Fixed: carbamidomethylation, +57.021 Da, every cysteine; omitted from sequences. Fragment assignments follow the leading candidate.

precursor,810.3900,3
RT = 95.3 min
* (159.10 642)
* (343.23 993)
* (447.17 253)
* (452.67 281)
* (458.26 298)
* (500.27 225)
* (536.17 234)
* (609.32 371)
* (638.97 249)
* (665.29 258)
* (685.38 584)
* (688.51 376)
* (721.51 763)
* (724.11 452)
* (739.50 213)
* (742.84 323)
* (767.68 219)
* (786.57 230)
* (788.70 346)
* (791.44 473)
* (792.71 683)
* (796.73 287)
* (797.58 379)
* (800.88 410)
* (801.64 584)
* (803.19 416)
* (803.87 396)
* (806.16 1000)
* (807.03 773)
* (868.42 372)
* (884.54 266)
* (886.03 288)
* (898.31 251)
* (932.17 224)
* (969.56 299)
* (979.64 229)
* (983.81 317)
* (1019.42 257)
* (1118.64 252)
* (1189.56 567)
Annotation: imm. W = 159.10, y3 = 343.23, y4 = 458.26, b4-H2O = 500.27, y7 = 685.38, b12++ = 688.51, b13++ = 724.11, y9 = 884.54, b9 = 1019.42, b10 = 1118.64, b11 = 1189.56
Best match: RMDDDLSDAVAWAVAQGVADPAR
Posterior probability: 0.90
PTMs: none
Molecular formula: C102H161N31O36S
Calculated monoisotopic mass: 2428.1441 Da
Precursor error: +1.7 ppm
Explained intensity: 31%
Backbone bonds with an ion: 9 of 22
Precursor neutral mass: 2428.148 Da
Order not fixed by the main ion series: R1-A9, A15-Q16, G17-A19, P21-R23

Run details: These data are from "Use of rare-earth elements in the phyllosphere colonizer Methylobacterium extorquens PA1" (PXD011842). This one is from Methylorubrum extorquens PA1. The sample: strain: PA1; material: bacterial cells; setting: in planta (Arabidopsis thaliana phyllosphere). Protease used: trypsin. Recorded with HCD fragmentation (instrument: Orbitrap Fusion). Fragment tolerance: 0.5 m/z.